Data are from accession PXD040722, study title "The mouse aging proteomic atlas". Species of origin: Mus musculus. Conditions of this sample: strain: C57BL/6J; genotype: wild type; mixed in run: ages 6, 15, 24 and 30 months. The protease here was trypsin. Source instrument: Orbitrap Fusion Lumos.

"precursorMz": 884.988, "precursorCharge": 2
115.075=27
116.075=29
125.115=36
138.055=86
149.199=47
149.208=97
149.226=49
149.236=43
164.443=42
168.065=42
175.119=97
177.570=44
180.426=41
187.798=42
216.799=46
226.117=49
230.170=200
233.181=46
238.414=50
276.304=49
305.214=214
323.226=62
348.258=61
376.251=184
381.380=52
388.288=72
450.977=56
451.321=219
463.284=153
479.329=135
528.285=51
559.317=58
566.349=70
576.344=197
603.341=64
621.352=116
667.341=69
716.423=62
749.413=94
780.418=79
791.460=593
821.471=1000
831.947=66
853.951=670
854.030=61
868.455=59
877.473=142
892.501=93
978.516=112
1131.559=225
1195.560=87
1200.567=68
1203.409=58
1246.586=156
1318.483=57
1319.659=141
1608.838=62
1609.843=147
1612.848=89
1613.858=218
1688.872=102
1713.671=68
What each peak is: 451.321 [y1], 566.349 [y2], 791.460 [y4], 892.501 [y5], 376.251 [b1], 463.284 [b2], 621.352 [b4], 749.413 [b5], 877.473 [b6], 978.516 [b7], 603.341 [b4-18], 348.258 [a1], 305.214 [cleaved tag]
Proposed sequence: (tmtpro)-ASSAQQTPQDK(tmtpro) (99%)
PTMs: a TMTpro tag on the N-terminus and a TMTpro tag on K11
Calculated mass: 1767.9612 Da
Matched intensity: 28%
Cleavages seen: 8 of 10
Protein match: Molybdenum cofactor sulfurase (Mocos, Q14CH1)
Location: 548-558
Precursor neutral mass: 1767.961 Da
Stretches of unproven order: S3-A4, P8-Q9